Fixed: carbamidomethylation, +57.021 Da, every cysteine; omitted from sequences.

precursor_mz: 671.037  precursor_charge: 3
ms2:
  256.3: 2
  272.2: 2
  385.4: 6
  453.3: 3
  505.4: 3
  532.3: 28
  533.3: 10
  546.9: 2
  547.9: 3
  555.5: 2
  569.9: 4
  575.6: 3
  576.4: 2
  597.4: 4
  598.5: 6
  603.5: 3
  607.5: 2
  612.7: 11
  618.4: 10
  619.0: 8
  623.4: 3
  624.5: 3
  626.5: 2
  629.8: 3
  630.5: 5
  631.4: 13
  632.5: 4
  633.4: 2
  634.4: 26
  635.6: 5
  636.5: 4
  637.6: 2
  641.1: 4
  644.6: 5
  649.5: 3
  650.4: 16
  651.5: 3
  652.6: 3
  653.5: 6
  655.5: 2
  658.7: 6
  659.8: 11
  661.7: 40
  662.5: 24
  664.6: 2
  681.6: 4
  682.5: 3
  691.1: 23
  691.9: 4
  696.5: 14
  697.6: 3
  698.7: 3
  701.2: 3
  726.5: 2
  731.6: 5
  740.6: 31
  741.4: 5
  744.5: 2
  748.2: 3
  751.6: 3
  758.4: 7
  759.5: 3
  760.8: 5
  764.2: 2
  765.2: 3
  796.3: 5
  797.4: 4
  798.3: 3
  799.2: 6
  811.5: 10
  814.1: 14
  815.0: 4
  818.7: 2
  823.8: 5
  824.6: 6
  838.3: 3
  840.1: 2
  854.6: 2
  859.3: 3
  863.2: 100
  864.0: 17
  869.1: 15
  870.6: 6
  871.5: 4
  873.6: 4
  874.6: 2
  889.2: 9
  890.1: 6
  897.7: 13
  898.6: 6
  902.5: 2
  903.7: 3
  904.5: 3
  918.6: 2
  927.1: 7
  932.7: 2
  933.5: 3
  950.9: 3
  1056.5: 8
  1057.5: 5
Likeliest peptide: SAQPVQERLEELVFIPR [firm]
Mods: none; Formula: C90H147N25O27; Matched intensity: 37%; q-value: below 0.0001; Observed mass: 2010.089 Da; Stretches of unproven order: S1-A2, P4-E10, P16-R17
Fragment assignments:
y14 2+ 863.2
b13 2+ 740.6
y4 532.3
b11 2+ 634.4
b12 2+ 691.1
b14 2+ 814.1
y5 631.4
y4 iso1 533.3
y15 3+ 618.4
y5 iso1 632.5
y7 873.6
y7 iso1 874.6
y2 272.2
y6 744.5

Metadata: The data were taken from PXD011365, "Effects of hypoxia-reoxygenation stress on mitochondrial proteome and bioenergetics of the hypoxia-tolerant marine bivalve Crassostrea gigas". In terms of species, the sample is from Magallana gigas. Sample details: material: gill mitochondria; extract: phosphoprotein-enriched mitochondrial proteins. Peptides were generated by digestion with trypsin. MS2 resolution: low (0.5 m/z tolerance).